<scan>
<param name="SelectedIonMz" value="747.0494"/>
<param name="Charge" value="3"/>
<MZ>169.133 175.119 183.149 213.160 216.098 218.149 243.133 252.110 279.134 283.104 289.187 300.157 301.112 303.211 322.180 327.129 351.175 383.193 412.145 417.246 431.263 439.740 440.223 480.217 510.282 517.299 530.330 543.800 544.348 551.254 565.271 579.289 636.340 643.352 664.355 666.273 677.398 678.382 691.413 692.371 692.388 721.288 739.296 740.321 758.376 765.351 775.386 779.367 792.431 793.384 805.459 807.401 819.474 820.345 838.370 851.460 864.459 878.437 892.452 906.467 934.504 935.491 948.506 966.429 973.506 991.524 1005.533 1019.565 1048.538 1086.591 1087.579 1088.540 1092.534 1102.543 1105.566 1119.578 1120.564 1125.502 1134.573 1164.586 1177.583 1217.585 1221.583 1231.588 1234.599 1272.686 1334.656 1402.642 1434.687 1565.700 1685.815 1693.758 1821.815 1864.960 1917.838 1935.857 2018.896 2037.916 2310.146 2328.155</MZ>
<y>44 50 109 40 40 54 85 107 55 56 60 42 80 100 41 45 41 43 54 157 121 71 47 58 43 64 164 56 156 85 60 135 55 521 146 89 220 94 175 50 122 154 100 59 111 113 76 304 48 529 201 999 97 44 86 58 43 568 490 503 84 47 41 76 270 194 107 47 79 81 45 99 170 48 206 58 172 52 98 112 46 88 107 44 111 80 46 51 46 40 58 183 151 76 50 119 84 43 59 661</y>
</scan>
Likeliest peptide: no confident match
Observed mass: 2238.126 Da

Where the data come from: The material is from Flavobacterium johnsoniae. Sample conditions: strain: CJ1827 (streptomycin-resistant derivative of ATCC 17061); material: cell lysate; medium: Casitone Yeast Extract (CYE); extract: anti-GFP co-immunoprecipitation after DSSO cross-linking. The proteins had been digested by trypsin. Mass spectrometer used: Q Exactive Plus. Fragment m/z values are singly charged equivalents where a charge could be assigned, and as recorded otherwise.